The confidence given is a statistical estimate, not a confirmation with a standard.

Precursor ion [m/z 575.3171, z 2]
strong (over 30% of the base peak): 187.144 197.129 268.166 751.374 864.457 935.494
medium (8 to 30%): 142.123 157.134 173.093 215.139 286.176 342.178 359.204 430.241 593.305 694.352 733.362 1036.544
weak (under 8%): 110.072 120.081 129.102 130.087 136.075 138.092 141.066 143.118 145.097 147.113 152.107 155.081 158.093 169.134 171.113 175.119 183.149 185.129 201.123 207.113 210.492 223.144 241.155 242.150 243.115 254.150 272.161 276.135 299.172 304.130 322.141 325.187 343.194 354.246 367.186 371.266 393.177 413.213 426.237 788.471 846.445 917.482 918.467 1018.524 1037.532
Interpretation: ITAIGTYAPSR
Match confidence: 99%
PTMs: none | Formula: C51H84N14O16 | Explained intensity: 86% | Observed mass: 1148.620 Da | Order not fixed by the main ion series: P9-S10
Peaks accounted for:
y1: 175.119
y3: 359.204
y4: 430.241
y5: 593.305
y6: 694.352
y7: 751.374
y8: 864.457
y9: 935.494
y10: 1036.544
b2: 215.139
b3: 286.176
y1-NH3: 158.093
y3-NH3: 342.178
y4-NH3: 413.213
y7-H2O: 733.362
y7-H2O++: 367.186
y8-H2O: 846.445
y9-H2O: 917.482
y9-NH3: 918.467
y10-H2O: 1018.524
b2-H2O: 197.129
b3-H2O: 268.166
a2: 187.144
int IG-CO: 143.118
int TA-CO: 145.097
int TA-H2O: 155.081
int AI-CO: 157.134
int IG: 171.113
int TA: 173.093
int AI: 185.129
int AIG: 242.150
int IGT-H2O: 254.150
int IGT: 272.161
int GTY-H2O: 304.130
int GTY: 322.141
int GTYA: 393.177
Y immonium: 136.075

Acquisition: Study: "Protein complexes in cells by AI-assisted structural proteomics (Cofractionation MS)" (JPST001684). Source organism: Bacillus subtilis subsp. subtilis str. 168. Recorded for this sample: strain: 168. Protease used: trypsin. Spectra were acquired on Q Exactive.